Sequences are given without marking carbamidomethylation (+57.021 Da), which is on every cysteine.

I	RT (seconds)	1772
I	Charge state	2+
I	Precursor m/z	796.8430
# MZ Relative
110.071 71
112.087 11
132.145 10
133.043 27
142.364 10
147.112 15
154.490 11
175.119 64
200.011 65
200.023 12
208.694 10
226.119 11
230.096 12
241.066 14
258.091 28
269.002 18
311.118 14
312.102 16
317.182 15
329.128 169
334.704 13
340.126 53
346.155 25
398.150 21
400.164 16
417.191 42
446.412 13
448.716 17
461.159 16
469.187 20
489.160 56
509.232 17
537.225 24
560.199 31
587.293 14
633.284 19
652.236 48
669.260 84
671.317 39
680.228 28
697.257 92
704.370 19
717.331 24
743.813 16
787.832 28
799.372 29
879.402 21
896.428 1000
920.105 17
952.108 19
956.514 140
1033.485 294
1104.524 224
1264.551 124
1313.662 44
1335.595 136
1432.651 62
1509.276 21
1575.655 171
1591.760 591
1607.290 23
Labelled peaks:
imm. H: 110.071
imm. R-NH3: 112.087
a1: 133.043
y1: 175.119
internal PQ: 226.119
a2: 230.096
b2: 258.091
b3-H2O: 311.118
b3: 329.128
b6-H2O 2+: 340.126
internal PACA: 400.164
y7 2+: 448.716
b4: 489.160
internal PACAH: 537.225
b5: 560.199
a6: 669.260
y5: 671.317
b6: 697.257
p-H2O 2+: 787.832
y6: 799.372
y7-NH3: 879.402
y7: 896.428
y8: 1033.485
y9: 1104.524
y10: 1264.551
y11: 1335.595
y12: 1432.651
Candidate sequences:
- CPACAHPQGYFER	confident
Precursor mass error: +3.4 ppm
Protein: Rubrerythrin (rbr, A0A0B7GXI4)
Measured neutral mass: 1591.671 Da

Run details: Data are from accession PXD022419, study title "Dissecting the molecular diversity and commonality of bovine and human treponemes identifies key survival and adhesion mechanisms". Sample details: organism: Treponema phagedenis; material: cell pellet. Enzyme used for proteolysis: trypsin. Spectra were acquired on Q Exactive.